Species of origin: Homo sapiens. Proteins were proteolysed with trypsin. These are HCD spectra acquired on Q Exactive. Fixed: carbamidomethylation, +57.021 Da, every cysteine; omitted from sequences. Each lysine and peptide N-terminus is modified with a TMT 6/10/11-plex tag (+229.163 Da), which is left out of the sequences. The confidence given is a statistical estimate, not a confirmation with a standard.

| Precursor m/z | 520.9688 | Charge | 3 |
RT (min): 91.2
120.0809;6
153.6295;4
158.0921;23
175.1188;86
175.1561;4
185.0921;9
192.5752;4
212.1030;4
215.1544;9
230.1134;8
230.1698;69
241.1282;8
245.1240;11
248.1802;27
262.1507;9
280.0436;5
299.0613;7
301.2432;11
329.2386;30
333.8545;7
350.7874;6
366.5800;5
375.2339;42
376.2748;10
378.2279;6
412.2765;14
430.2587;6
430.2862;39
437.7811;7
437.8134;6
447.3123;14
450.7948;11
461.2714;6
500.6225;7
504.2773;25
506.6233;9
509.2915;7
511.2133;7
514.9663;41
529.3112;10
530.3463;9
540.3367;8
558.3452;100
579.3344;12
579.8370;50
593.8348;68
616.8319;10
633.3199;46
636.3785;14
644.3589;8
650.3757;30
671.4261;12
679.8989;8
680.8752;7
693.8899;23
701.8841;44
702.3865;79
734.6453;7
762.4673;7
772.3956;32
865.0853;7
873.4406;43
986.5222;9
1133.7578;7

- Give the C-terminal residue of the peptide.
  Arginine, written R.

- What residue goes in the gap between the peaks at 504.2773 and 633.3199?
  Subtraction gives 129.0426, which matches the residue mass of glutamate (E) (129.0426).

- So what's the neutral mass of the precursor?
  Computed: 1559.885 Da. Method: (m/z − 1.00728) × 3.

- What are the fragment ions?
  175.1188: y(1)
262.1507: y(2)
375.2339: y(3)
504.2773: y(4)
633.3199: y(5)
616.8319: y(10)++
329.2386: b(1)
430.2862: b(2)
558.3452: b(3)
671.4261: b(4)
529.3112: b(7)++
593.8348: b(8)++
650.3757: b(9)++
693.8899: b(10)++
158.0921: y(1)-NH3
245.1240: y(2)-NH3
772.3956: y(6)-NH3
873.4406: y(7)-NH3
986.5222: y(8)-NH3
412.2765: b(2)-H2O
540.3367: b(3)-H2O
301.2432: a(1)
530.3463: a(3)
514.9663: prec-H2O+++
212.1030: int TQ-H2O
230.1134: int TQ
230.1698: whole tag

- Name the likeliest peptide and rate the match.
  VTQLTREELSR (very high, 99%)